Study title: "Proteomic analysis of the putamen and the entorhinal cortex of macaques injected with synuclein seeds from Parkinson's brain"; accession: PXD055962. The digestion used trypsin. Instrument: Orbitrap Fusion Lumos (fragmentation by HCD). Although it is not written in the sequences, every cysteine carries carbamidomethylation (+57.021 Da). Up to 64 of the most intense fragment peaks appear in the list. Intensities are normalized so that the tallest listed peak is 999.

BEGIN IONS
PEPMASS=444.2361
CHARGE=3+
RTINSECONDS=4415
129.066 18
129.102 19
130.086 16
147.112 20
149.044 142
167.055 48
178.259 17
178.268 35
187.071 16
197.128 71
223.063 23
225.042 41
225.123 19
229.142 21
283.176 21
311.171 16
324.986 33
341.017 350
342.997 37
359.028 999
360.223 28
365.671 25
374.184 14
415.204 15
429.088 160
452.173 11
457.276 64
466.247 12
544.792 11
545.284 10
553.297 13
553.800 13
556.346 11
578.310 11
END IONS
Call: KAKEQAAQEAEK (0.60) / QLESVRAEAAEK (0.05)
What each peak is (first sequence):
| m/z | ion |
|---|---|
| 147.112 | y1 |
| 457.276 | b4 |
| 229.142 | b4^2+ |
| 129.102 | y1-H2O |
| 130.086 | y1-NH3 |